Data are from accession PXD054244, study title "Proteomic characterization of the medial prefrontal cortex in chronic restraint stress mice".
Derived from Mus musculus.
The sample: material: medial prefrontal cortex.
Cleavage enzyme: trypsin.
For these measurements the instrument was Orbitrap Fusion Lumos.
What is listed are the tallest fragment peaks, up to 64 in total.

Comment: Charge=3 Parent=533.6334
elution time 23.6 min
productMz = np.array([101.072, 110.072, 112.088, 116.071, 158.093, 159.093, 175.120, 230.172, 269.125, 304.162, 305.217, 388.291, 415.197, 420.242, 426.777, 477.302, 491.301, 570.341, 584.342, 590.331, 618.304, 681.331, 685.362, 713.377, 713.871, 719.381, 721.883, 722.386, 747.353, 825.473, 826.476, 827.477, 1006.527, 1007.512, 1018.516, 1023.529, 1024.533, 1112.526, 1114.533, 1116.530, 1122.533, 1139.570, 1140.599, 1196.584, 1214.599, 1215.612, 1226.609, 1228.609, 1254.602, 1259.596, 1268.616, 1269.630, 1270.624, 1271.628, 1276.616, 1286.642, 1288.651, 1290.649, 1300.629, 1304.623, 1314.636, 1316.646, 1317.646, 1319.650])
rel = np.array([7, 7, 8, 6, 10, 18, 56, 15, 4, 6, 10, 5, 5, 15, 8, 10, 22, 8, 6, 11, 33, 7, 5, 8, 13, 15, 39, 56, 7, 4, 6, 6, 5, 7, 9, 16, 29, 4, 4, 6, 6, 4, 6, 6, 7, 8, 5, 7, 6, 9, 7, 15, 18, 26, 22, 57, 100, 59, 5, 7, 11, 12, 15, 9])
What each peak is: 175.120 [y1 +R], 304.162 [y2 +E], 618.304 [y4 +WQ], 747.353 [y5 +E], 590.331 [y6(2+) +K(tmtpro)], 420.242 [b1 +(tmtpro)-D], 426.777 [b2(2+) +K(tmtpro)], 491.301 [b3(2+) +E], 584.342 [b4(2+) +W], 158.093 [y1-17], 415.197 [y3-17], 101.072 [immonium Q], 112.088 [immonium R-17], 159.093 [immonium W], 305.217 [intact tag]
Putative IDs:
1. (tmtpro)-DK(tmtpro)EWQER	0.99
Molecular formula: C58[13C]14H113N15[15N]4O21 | Theoretical neutral mass: 1597.8710 Da | Precursor error: +4.6 ppm | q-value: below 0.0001 | Residues whose order the peaks leave open: none